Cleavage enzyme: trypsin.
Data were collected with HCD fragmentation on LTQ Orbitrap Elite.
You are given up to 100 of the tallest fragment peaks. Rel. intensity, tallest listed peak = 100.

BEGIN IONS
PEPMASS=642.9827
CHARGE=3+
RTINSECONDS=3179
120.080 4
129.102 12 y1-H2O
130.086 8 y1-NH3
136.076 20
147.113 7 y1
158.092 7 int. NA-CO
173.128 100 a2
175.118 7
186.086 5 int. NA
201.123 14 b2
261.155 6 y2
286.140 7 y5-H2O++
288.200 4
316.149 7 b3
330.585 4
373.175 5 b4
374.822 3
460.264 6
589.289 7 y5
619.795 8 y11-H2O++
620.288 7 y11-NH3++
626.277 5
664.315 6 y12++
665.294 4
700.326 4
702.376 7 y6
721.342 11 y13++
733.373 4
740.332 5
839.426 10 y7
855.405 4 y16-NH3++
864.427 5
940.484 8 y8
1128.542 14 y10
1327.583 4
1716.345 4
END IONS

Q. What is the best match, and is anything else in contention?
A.
1. SIDGINAQGMTHLEAQNK (0.99)

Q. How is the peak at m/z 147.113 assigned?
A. The peak at m/z 147.113 is the ion y1, which here means the last residue (K), charge 1+.

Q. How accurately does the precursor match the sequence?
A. A theoretical m/z of 642.9828 puts the error at -0.1 ppm.

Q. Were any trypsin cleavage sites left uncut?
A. No missed cleavages.